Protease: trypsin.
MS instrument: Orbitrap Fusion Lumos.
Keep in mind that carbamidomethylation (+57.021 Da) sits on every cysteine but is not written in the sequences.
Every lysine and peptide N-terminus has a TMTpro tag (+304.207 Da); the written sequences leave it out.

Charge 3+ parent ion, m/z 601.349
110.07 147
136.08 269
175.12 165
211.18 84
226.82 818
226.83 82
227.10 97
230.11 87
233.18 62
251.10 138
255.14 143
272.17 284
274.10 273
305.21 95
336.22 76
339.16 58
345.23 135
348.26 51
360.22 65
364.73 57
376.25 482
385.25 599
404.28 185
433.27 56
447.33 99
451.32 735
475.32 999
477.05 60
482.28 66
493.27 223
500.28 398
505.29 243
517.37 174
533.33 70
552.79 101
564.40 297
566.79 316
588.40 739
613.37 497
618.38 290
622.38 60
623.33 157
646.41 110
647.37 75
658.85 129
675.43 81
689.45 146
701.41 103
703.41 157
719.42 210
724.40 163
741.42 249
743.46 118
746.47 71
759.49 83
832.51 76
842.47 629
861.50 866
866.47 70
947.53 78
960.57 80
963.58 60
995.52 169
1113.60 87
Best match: AVITGDVTQIDLPR
Match probability: 99%
Other candidates: none close
Modifications: only the fixed ones
Calculated mass: 1801.0270 Da
Intensity explained: 52%
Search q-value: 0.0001
Precursor neutral mass: 1801.025 Da
Marked peaks:
m/z 175.12: y1
m/z 230.11: int(TQ)
m/z 255.14: y2-NH3
m/z 272.17: y2
m/z 274.10: int(TGD)
m/z 305.21: intact tag
m/z 348.26: a1
m/z 376.25: b1
m/z 385.25: y3
m/z 447.33: a2
m/z 475.32: b2
m/z 500.28: y4
m/z 588.40: b3
m/z 613.37: y5
m/z 689.45: b4
m/z 724.40: y6-NH3
m/z 741.42: y6
m/z 746.47: b5
m/z 842.47: y7
m/z 861.50: b6
m/z 960.57: b7
m/z 1113.60: y10